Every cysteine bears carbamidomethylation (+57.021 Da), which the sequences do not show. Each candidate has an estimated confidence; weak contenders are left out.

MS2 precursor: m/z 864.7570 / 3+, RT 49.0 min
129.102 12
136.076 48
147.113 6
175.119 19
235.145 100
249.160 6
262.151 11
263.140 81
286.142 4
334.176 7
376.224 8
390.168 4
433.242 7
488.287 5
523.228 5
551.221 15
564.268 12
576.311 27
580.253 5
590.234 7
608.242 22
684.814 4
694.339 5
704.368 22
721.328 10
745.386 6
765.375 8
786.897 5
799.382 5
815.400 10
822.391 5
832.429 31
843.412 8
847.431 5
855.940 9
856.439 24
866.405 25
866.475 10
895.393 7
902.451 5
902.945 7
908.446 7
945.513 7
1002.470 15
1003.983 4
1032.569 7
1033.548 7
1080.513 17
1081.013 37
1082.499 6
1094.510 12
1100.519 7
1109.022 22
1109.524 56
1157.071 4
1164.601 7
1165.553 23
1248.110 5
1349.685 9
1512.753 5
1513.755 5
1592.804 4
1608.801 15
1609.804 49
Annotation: y1 +R = 175.119, y2 +S = 262.151, y6 = 576.311, y7 +Q = 704.368, y8 +Q = 832.429, y9 +I = 945.513, y15 = 1608.801, b2 +VY = 263.140, b3 +L = 376.224, b4 +G = 433.242, b11 = 1080.513, b23^2 = 1165.553, y8-NH3 = 815.400, a2 = 235.145, internal YLG = 334.176, internal PGSDGH = 551.221, imm. Y = 136.076, y15+i = 1609.804
Interpretation: VYLGPGSDGHPYSTQSIQQGSAVSR as its M+1 isotope
Probability correct: 0.60
Could also be: VYLGPGSDGHPYSTQ(deam)SIQQGSAVSR (confidence 0.30)
Protein: Plexin-B1 (PLXNB1, O43157); Position in protein: 431-455; Taxon: Homo sapiens

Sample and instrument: Source organism: Homo sapiens. The sample: clinical group: histologically normal; time: fetal; material: liver; extract: basic reversed-phase peptide fractionation; method: basic reversed-phase fractionation, LTQ Orbitrap Elite; fraction: 11. enzyme=trypsin. Fragmented using HCD.